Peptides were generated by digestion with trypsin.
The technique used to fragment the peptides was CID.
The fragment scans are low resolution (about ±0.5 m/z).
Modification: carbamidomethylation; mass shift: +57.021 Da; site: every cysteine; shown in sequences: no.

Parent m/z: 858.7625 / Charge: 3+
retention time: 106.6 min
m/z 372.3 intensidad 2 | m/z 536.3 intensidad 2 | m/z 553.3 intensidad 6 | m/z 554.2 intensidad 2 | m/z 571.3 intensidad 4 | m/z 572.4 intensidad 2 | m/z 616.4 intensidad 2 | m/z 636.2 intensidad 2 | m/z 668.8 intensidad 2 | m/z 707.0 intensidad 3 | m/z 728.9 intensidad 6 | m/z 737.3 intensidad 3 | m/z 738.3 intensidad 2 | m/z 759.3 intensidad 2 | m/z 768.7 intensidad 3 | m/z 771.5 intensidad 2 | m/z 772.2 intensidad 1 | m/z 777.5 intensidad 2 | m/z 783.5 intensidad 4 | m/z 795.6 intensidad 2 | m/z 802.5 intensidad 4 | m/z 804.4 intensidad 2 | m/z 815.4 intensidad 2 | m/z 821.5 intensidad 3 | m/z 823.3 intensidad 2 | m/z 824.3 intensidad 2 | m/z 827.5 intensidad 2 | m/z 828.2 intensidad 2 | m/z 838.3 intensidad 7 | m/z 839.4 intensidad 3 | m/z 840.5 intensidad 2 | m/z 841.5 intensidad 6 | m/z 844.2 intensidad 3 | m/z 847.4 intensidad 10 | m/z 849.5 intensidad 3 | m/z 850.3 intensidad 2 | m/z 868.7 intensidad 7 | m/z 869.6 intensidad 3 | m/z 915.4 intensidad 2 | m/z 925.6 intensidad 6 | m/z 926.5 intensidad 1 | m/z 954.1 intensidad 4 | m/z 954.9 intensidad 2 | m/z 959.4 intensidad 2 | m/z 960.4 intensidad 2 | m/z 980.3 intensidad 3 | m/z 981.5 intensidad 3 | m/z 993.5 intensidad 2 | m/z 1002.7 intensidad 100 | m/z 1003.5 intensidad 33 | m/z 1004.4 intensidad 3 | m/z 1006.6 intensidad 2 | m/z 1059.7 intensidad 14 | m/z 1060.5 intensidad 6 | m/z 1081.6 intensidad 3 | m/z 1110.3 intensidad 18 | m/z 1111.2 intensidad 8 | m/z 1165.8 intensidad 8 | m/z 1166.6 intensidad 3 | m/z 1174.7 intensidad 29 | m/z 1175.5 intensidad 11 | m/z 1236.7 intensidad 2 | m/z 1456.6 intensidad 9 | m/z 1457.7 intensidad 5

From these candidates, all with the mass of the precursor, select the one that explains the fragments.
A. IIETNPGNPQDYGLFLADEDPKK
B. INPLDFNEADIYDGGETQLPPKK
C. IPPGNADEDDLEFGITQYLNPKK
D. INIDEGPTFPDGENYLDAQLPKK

Which one? A, IIETNPGNPQDYGLFLADEDPKK.

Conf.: 0.99
Peak identities: {"b5-18": 553.3, "b5-18+i": 554.2, "b5": 571.3, "b5+i": 572.4, "y5": 616.4, "y7": 802.5, "y15^2": 868.7, "y16^2": 925.6, "y17^2": 954.1, "y18-18^2": 993.5, "y18^2": 1002.7, "y19^2": 1059.7, "y20^2": 1110.3, "y21^2": 1174.7}